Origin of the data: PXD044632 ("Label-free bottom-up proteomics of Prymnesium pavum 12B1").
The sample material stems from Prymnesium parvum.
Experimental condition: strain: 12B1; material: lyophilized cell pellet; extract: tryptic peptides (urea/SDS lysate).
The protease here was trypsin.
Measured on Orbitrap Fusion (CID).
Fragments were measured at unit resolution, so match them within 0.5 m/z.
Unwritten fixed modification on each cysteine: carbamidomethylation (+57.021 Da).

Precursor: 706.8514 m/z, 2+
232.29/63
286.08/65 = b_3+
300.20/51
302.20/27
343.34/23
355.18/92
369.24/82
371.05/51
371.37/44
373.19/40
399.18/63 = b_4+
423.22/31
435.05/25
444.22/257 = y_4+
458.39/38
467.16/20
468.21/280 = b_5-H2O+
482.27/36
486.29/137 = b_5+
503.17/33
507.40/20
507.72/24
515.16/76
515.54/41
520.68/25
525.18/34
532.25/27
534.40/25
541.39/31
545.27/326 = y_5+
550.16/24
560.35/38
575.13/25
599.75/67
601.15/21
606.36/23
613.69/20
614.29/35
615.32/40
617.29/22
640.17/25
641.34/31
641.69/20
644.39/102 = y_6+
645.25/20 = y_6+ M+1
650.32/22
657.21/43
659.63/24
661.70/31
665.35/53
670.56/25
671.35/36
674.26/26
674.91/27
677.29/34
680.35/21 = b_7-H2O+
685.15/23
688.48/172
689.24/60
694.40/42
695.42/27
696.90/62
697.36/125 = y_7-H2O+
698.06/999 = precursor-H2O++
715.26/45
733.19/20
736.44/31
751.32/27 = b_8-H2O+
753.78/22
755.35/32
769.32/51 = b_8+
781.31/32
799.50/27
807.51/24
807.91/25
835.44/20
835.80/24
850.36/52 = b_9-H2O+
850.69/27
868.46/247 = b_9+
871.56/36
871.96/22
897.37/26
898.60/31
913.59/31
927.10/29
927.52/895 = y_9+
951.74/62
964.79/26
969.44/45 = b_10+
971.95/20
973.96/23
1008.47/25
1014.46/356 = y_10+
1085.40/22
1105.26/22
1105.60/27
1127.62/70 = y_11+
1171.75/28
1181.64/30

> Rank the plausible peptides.
VDALSPDAVTPDGR (0.99)

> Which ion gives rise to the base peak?
The peak at m/z 698.06 comes from precursor-H2O++, that is, the whole peptide after loss of water.

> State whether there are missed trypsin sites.
Missed sites: 0.

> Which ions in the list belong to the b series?
b3, b4, b5, b8, b9 and b10.